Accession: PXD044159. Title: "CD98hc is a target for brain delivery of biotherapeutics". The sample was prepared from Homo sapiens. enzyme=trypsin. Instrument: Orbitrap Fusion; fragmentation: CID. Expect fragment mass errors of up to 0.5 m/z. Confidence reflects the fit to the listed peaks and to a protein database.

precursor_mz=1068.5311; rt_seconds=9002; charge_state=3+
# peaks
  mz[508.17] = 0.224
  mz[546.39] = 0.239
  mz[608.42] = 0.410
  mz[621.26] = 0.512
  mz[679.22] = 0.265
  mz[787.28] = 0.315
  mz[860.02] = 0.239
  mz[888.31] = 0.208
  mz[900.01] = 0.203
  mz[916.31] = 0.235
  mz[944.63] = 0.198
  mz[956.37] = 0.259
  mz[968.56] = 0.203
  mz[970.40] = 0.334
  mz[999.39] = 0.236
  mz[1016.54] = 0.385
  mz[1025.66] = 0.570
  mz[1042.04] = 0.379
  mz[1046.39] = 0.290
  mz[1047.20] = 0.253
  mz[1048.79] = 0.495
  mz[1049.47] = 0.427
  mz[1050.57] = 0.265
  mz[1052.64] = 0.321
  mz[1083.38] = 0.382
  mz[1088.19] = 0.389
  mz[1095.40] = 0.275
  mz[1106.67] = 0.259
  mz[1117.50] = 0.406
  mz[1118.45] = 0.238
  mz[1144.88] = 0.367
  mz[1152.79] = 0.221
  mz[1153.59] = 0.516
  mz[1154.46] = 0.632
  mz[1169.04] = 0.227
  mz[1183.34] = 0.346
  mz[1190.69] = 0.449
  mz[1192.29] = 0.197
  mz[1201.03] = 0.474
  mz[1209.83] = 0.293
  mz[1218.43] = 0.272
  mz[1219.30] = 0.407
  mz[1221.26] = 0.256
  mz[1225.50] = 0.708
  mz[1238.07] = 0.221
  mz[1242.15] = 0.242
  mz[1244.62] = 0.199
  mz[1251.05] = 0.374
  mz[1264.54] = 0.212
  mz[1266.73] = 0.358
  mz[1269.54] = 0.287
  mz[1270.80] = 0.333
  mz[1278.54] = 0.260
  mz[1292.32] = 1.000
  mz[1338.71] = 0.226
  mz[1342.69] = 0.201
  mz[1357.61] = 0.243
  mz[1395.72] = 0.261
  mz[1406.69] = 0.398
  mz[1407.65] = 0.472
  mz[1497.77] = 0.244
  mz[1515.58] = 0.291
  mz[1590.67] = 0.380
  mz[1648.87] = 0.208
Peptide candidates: {"(tmt)-VTAGNDEVEAAAQAAGIHDAIMAFPEGYR": "99%"}
Modified residues: a TMT 6/10/11-plex tag on the N-terminus
Calculated mass: 3202.5556 Da
Mass error: +4.9 ppm
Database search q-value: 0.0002
Organism: Homo sapiens
Annotated peaks: b24²⁺ (1292.32), y10 (1154.46), b19²⁺ (1025.66), y5 (621.26), b21²⁺ (1117.50), y12 (1406.69), y9 (1083.38), y22²⁺ (1144.88), y24²⁺ (1266.73), b22²⁺ (1183.34), y8 (970.40), b6 (787.28), b28²⁺ (1515.58), y11 (1269.54), y21²⁺ (1095.40), b23²⁺ (1218.43), b12 (1357.61), y16²⁺ (860.02), b7 (916.31)